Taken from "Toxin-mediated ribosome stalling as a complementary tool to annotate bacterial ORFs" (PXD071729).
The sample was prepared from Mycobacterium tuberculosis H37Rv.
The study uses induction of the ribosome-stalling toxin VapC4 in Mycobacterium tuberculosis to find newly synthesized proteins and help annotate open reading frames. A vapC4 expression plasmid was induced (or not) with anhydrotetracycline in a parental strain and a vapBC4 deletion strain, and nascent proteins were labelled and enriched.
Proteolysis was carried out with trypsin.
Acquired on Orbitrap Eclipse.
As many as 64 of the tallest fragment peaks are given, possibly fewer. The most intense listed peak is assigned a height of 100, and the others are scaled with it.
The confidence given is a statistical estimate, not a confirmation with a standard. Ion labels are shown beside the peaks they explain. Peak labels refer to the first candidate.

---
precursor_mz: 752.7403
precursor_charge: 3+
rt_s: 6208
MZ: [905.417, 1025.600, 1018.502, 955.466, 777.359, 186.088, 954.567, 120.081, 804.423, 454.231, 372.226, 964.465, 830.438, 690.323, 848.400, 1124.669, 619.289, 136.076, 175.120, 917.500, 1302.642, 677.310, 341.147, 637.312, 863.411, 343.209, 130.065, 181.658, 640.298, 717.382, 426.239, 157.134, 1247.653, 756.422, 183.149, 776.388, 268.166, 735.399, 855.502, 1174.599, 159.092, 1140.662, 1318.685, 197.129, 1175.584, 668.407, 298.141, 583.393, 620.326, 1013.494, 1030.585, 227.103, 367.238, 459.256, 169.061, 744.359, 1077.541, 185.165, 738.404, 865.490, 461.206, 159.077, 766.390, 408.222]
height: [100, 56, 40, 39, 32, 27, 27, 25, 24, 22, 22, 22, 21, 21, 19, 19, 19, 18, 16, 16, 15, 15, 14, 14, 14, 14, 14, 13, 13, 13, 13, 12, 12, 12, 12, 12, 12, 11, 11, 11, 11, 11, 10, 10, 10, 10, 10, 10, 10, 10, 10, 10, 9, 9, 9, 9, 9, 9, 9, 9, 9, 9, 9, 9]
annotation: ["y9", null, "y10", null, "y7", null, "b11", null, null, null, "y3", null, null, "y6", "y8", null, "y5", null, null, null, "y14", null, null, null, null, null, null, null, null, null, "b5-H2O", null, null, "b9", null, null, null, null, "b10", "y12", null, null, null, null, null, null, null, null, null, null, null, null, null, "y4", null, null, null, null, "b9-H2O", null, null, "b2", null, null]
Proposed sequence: SALTAAGLAVVGAGVLGASAC[Carbamidomethyl]SPQK - confident, 99%
PTMs: carbamidomethylation on C21
Elemental formula: C96H166N28O32S
Intensity explained: 34%
Bond coverage: 13 of 24
Order not fixed by the main ion series: S1-A2, L3-A9, G12-A13, G14-V15, P23-K25
Likely also present: ANYPAEYMAGLLTSVGDDKDK (3+), giving b2 186.09, y6 677.31, y8 863.41, y9 964.47, y10 1077.54, y12 1247.65, y13 1318.69